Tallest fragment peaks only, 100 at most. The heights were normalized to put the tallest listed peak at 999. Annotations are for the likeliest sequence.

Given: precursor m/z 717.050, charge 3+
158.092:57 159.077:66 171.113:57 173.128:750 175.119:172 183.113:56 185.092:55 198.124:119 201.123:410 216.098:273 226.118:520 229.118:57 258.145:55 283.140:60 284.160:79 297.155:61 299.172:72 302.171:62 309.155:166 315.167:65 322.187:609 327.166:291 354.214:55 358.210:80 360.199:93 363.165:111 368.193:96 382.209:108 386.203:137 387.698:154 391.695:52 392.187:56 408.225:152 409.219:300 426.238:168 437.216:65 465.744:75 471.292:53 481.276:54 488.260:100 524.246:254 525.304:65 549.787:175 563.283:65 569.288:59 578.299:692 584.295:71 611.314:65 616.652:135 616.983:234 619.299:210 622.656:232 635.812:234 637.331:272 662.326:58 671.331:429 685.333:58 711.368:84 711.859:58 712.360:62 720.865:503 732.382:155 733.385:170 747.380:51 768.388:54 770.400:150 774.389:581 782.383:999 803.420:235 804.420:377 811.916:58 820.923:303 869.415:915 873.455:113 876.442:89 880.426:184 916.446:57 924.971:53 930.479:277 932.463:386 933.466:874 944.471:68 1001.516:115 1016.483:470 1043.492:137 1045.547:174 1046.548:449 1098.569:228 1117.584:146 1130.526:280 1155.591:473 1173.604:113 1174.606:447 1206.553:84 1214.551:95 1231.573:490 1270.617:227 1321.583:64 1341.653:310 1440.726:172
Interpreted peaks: 175.119: y1; 409.219: y3; 524.246: y4; 637.331: y5; 774.389: y6; 387.698: y6++; 873.455: y7; 930.479: y8; 465.744: y8++; 1001.516: y9; 1098.569: y10; 549.787: y10++; 1155.591: y11; 578.299: y11++; 1270.617: y12; 635.812: y12++; 1341.653: y13; 671.331: y13++; 1440.726: y14; 720.865: y14++; 770.400: y15++; 820.923: y16++; 622.656: y18+++; 171.113: b2; 158.092: y1-NH3; 569.288: y11-H2O++; 662.326: y13-H2O++; 711.859: y14-H2O++; 811.916: y16-H2O++; 876.442: y17-NH3++; 924.971: y18-NH3++; 226.118: GPA internal; 283.140: GPAG internal; 309.155: PQT-H2O internal; 327.166: PQT internal; 426.238: PQTV internal; 437.216: HIDA internal; 525.304: PQTVV internal; 712.360: y14-H2O++ isotope
Best hit: LGIPQTVVADGPAGVHIDAYR
Conf.: 0.99
Formula: C96H153N27O29 | Intensity explained: 40% | Bond coverage: 17 of 20 | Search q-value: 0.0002 | Neutral mass: 2148.128 Da | Residues whose order the peaks leave open: L1-G2, P4-Q5, A19-Y20
Likely co-fragmented peptide: TGVGAIEAIMQGQR, 2+, precursor 715.87. Ions: 159.077: b2; 258.145: b3; 315.167: b4; 360.199: y3; 386.203: b5; 488.260: y4; 619.299: y5; 732.382: y6; 803.420: y7; 932.463: y8; 1045.547: y9; 1173.604: y11

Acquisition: Sample organism: Segatella baroniae B14. Recorded for this sample: strain: B14; material: cells; medium: M2-B. Protease used: trypsin. MS2 spectra: HCD, acquired on Q Exactive HF.